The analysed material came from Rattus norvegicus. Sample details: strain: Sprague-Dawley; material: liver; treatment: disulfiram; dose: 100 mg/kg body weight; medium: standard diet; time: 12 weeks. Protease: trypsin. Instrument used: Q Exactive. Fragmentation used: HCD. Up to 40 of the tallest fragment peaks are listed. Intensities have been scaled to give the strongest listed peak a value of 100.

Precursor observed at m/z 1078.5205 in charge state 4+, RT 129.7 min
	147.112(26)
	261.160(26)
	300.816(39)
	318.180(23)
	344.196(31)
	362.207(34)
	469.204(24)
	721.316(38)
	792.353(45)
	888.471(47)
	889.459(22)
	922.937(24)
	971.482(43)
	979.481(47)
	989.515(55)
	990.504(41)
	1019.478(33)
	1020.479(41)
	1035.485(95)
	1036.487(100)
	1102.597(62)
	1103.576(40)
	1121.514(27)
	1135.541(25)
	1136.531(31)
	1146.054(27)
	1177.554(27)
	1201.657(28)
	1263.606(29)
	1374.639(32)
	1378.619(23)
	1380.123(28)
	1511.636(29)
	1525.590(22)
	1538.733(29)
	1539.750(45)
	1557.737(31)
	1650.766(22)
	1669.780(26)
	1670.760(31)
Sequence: AFVTHGGANGVYEAIYHGIPM[+15.9949]VGIPM[+15.9949]FGEQHDNIAHMVAK, probability 0.25; or AFVTHGGANGVYEAIYHGIPMVGIPM[+15.9949]FGEQHDNIAHM[+15.9949]VAK, probability 0.20; or AFVTHGGANGVYEAIYHGIPM[+15.9949]VGIPMFGEQHDNIAHM[+15.9949]VAK, probability 0.15
Too few site-determining ions to place the modification firmly.
Precursor neutral mass: 4310.053 Da
What each peak is for the leading candidate: 147.112 -> y1, 318.180 -> b3, 922.937 -> b18^2, 979.481 -> b19^2, 1177.554 -> y21^2, 1374.639 -> b14